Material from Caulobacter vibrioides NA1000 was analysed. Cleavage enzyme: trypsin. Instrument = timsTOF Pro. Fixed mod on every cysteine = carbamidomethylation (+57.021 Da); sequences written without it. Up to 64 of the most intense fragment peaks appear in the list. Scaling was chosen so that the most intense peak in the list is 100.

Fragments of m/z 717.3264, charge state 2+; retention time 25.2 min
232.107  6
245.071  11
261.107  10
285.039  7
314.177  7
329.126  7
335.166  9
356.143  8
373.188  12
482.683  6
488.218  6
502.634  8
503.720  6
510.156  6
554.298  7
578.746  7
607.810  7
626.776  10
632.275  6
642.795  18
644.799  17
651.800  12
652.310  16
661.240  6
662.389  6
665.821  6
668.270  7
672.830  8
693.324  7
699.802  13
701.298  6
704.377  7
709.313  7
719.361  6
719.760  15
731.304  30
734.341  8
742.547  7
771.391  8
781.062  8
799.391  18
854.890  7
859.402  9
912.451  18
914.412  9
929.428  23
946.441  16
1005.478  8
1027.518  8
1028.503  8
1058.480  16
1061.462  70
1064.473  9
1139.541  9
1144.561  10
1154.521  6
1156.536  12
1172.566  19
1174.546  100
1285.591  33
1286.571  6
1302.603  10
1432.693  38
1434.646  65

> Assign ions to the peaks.
731.304 = y(6) | 859.402 = y(7) | 946.441 = y(8) | 1061.462 = y(9) | 1174.546 = y(10) | 1302.603 = y(11) | 651.800 = y(11)++ | 373.188 = b(3) | 488.218 = b(4) | 929.428 = b(8) | 1058.480 = b(9) | 1286.571 = b(11) | 1156.536 = y(10)-H2O | 1285.591 = y(11)-NH3 | 642.795 = y(11)-H2O++ | 1154.521 = b(10)-NH3 | 232.107 = a(2) | 356.143 = int. PEE

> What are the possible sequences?
MQIDSKPEELDE [confident]